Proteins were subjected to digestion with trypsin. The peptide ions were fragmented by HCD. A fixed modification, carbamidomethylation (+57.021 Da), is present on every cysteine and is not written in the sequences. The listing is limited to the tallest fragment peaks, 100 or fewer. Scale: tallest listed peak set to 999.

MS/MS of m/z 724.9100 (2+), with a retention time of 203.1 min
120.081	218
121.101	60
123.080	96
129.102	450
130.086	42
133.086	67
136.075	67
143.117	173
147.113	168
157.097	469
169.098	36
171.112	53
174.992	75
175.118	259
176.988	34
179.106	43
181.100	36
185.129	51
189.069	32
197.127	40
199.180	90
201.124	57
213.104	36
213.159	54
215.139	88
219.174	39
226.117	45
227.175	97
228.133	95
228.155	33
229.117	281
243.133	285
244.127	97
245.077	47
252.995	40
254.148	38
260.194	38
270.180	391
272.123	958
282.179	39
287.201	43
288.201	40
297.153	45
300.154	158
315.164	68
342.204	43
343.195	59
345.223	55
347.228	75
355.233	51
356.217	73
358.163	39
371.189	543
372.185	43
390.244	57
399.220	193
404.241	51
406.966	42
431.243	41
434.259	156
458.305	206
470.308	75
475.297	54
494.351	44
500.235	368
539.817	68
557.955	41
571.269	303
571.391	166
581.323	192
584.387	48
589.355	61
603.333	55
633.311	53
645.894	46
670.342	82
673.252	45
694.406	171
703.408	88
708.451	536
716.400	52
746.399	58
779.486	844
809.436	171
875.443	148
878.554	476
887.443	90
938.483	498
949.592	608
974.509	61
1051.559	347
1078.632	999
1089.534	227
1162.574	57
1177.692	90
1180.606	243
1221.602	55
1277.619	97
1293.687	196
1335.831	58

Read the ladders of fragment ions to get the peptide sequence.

For the precursor at m/z 724.9100 in charge state 2+, the neutral mass is 1447.805 Da.

The y ions, taken from the C-terminus, build up from water plus a proton (19.018):
y1 175.118: +156.100 = R
y2 288.201: +113.083 = L/I
y3 345.223: +57.022 = G
y4 458.305: +113.082 = L/I
y5 571.391: +113.086 = L/I
y6 708.451: +137.060 = H
y7 779.486: +71.035 = A
y8 878.554: +99.068 = V
y9 949.592: +71.038 = A
y10 1078.632: +129.040 = E
y11 1177.692: +99.060 = V
From the last y ion to the intact peptide (MH+): 271.12 = tentatively D + R, order unknown

For the b series, read from the N-terminus and start from a proton (1.007):
b2 272.123: +271.116 = tentatively D + R, order unknown
b3 371.189: +99.066 = V
b4 500.235: +129.046 = E
b5 571.269: +71.034 = A
b6 670.342: +99.073 = V

These steps get as far as [271.116]VEAVAHLLGLR, leaving the gaps open. Read L as L or I.

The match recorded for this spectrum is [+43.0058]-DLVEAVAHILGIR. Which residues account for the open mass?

The gap of 271.116 is [+43.0058]-DL, calculated 271.117.
The whole peptide comes to 1447.815 Da, against 1447.805 measured.

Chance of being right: 99%
Annotated peaks: 175.118 y1, 288.201 y2, 345.223 y3, 458.305 y4, 571.391 y5, 708.451 y6, 779.486 y7, 390.244 y7^2, 878.554 y8, 949.592 y9, 475.297 y9^2, 1078.632 y10, 539.817 y10^2, 1177.692 y11, 589.355 y11^2, 645.894 y12^2, 272.123 b2, 371.189 b3, 500.235 b4, 571.269 b5, 670.342 b6, 581.323 b11^2, 244.127 a2, 343.195 a3, 716.400 p-NH3^2, 143.117 int(AV-CO), 171.112 int(AV), 199.180 int(IL-CO), 201.124 int(VE-CO), 213.159 int(LV), 227.175 int(IL), 229.117 int(VE), 300.154 int(VEA), 342.204 int(LVE), 399.220 int(VEAV)